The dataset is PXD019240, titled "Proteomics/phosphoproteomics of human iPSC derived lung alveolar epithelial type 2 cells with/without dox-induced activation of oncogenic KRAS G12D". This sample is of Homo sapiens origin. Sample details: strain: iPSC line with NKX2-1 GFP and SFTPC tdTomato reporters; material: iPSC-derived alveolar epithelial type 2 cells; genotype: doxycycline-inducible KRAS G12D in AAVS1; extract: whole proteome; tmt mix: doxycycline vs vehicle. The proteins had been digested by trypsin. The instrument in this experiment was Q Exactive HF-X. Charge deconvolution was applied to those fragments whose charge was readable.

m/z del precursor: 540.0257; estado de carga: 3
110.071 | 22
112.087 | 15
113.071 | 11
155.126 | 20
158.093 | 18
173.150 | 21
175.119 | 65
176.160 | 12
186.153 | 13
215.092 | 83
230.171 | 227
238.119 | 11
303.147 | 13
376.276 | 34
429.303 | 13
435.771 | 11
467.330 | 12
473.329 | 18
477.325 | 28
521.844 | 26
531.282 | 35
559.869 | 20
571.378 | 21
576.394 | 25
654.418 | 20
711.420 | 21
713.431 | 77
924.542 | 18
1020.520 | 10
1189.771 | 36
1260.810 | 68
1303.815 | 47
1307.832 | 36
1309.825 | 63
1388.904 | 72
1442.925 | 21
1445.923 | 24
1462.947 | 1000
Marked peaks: cleaved tag 230.171, y1 376.276, b2 429.303, y4(2+) 467.330, y2 477.325, b7(2+) 521.844, y7(2+) 559.869, b8(2+) 571.378, y3 576.394, y8 1189.771, y9 1260.810
Putative peptide: [TMT6plex]-KAAGAGK[TMT6plex]VTK[TMT6plex] (confidence 0.45); alternatively K[TMT6plex]AAGAGK[TMT6plex]VTK[TMT6plex] (confidence 0.45)
The site of the modification is ambiguous.